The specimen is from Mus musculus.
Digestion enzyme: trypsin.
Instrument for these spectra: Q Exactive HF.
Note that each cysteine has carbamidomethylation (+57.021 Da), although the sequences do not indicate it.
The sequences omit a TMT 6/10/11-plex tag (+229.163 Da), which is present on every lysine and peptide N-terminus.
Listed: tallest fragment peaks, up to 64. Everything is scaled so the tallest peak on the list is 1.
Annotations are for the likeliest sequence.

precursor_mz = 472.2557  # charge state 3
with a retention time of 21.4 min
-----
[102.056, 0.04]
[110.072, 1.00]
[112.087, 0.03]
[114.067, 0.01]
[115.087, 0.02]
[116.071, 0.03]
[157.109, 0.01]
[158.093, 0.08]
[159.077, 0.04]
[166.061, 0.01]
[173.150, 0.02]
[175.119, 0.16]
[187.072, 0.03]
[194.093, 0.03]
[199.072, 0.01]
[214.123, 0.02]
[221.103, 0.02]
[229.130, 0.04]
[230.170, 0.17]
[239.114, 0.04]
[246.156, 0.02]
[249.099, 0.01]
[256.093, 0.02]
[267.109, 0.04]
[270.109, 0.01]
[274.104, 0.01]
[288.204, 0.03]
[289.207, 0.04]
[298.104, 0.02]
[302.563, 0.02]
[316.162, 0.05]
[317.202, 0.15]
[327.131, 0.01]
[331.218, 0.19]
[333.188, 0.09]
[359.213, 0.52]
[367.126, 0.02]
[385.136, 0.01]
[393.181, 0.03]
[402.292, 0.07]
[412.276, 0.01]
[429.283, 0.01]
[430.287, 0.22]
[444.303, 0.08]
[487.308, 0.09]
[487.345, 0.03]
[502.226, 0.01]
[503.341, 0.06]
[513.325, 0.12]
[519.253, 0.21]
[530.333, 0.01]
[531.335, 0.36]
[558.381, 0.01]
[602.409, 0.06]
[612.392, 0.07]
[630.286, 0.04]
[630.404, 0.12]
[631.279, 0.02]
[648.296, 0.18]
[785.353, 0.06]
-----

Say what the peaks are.
y1: 175.119
y2: 246.156
y3: 333.188
y5: 519.253
y6: 648.296
y7: 785.353
y7++: 393.181
b1: 317.202
b2: 430.287
b3: 531.335
b4: 630.404
y1-H2O: 157.109
y1-NH3: 158.093
y2-NH3: 229.130
y3-NH3: 316.162
y5-NH3: 502.226
y6-H2O: 630.286
b2-H2O: 412.276
b3-H2O: 513.325
b4-H2O: 612.392
a1: 289.207
a2: 402.292
a3: 503.341
a4: 602.409
SA internal: 159.077
EG internal: 187.072
HE-CO internal: 239.114
HE-H2O internal: 249.099
GES-H2O internal: 256.093
HE internal: 267.109
GES internal: 274.104
imm E: 102.056
imm H: 110.072
imm R-NH3: 112.087
intact tag: 230.170

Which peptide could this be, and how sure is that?
SITVHEGESAR
P(correct): 99%

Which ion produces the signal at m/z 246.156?
The ion y2 accounts for m/z 246.156: the last 2 residues (AR), charge 1+.

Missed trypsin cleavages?
Zero.